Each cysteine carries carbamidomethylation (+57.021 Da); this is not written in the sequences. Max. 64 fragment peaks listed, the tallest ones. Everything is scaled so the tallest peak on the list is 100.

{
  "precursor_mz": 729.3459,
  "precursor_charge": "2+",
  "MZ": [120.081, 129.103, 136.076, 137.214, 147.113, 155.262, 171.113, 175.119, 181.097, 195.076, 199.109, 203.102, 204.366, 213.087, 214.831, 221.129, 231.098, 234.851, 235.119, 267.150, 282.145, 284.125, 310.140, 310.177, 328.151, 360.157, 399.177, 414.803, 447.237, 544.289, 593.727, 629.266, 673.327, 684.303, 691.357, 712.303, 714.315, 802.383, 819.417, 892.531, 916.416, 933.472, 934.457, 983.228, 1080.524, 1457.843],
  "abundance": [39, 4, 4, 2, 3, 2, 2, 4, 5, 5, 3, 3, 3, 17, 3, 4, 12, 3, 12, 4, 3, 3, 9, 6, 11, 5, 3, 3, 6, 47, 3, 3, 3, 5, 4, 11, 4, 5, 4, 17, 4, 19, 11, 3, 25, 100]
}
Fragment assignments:
y4+	544.289
imm. F	120.081
y8+	1080.524
b2-H2O+	213.087
b2+	231.098
internal-PH	235.119
y2+	310.177
y3+	447.237
b3-H2O+	360.157
y6-NH3+	802.383
y5+	691.357
y1-H2O+	129.103
imm. Y	136.076
y6+	819.417
y1+	147.113
a2+	203.102
Proposed sequence: ETFFNQFPHYK (confident)
Modifications: none | Monoisotopic mass: 1456.6776 Da | Mass error: -0.2 ppm | Explained intensity: 43% | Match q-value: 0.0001 | Protein's organism: Trichoplusia ni | Measured neutral mass: 1456.677 Da

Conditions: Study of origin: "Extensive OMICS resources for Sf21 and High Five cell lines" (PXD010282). The study's record names Spodoptera frugiperda and Trichoplusia ni. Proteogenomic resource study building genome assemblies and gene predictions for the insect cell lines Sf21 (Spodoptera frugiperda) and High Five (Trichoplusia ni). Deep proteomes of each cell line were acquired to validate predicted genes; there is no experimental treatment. The sample: strain: High Five; material: cells; extract: tryptic peptides, high pH reversed-phase prefractionated; method: MaxQuant Andromeda peak list, HCD FTMS. Protease: trypsin. Fragment m/z values are singly charged equivalents where a charge could be assigned, and as recorded otherwise.